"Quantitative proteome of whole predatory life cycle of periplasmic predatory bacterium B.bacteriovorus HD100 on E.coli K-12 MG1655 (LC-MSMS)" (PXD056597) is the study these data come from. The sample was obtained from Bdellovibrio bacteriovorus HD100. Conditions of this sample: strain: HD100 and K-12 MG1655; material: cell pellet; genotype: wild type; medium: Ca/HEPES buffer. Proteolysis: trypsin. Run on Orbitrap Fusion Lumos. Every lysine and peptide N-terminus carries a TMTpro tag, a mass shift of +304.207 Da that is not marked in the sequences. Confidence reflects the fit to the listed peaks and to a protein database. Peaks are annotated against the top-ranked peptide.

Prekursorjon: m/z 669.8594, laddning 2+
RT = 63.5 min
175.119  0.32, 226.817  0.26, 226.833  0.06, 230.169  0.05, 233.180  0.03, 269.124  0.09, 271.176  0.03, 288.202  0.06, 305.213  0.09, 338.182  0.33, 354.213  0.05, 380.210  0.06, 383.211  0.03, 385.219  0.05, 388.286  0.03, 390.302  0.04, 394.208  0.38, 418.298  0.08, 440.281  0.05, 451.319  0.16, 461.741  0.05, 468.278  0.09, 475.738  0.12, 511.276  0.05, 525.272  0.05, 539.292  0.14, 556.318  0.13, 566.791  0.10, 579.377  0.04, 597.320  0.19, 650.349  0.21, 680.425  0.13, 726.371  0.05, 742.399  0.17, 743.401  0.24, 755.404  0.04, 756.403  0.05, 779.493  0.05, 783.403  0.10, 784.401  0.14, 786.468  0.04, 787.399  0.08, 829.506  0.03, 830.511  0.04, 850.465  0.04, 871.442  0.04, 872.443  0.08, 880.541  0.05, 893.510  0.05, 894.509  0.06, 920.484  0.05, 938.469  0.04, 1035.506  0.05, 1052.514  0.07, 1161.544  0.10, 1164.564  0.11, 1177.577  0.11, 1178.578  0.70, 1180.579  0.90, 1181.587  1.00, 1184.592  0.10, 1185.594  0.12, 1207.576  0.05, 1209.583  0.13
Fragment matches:
y1	175.119
y2	288.202
y5	556.318
y6	742.399
y7	871.442
b1	468.278
b2	597.320
b3	783.403
y2-NH3	271.176
y3-NH3	385.219
y5-NH3	539.292
a1	440.281
a3	755.404
cleaved tag	305.213
Plausible peptides:
- YEWPGNIR: near certain, 99%
Mods: only the fixed ones
Calculated mass: 1337.7053 Da
Mass error: -0.8 ppm
Cleavages seen: 5 of 7
Protein: Sigma-54-dependent Fis family transcriptional regulator (B9G79_04040, A0A1Z3N5Q3)
Location: 246-253
Species: Bdellovibrio bacteriovorus
Neutral mass: 1337.704 Da
Order taken from the database: P4-N6